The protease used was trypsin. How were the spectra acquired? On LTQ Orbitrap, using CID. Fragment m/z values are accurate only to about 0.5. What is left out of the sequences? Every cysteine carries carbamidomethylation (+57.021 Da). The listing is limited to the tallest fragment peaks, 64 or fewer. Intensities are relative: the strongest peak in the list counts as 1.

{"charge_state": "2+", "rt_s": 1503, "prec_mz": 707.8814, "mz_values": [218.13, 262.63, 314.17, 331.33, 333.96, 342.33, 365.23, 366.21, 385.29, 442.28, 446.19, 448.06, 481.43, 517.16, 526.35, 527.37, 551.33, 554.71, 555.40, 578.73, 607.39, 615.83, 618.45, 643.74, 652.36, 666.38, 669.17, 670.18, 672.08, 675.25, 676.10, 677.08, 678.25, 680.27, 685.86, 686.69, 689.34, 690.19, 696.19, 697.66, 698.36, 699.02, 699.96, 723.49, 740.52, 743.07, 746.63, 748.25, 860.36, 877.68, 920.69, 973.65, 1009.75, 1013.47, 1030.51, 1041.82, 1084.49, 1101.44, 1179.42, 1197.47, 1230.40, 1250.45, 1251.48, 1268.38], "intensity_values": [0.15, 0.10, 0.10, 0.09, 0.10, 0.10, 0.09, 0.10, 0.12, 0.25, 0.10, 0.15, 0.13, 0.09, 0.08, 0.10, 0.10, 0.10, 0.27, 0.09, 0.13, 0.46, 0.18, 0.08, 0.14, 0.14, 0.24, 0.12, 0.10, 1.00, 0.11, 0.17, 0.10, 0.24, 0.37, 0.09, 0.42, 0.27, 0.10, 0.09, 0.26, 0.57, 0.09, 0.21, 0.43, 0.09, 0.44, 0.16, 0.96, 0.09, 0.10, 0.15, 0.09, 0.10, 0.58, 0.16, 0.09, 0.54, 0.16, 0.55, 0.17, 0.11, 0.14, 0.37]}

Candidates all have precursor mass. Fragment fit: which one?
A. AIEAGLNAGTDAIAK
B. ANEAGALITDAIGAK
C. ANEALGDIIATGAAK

AIEAGLNAGTDAIAK, candidate A.

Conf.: 99%
Fragment annotation: 675.25 y7, 860.36 y9, 1030.51 y11, 699.02 parent-H2O++, 1197.47 b13, 1101.44 y12, 615.83 y13++, 746.63 y8, 740.52 b8, 1268.38 b14, 555.40 b6, 442.28 b5, 669.17 b7, 618.45 y6, 1230.40 y13, 1179.42 b13-H2O, 973.65 y10, 218.13 y2, 1251.48 b14-NH3, 670.18 b7 M+1, 385.29 b4 or y4-NH3, 1250.45 b14-H2O, 676.10 y7 M+1, 551.33 y12++, 527.37 a6, 1013.47 b11, 314.17 b3, 1084.49 b12, 331.33 y3, 517.16 y5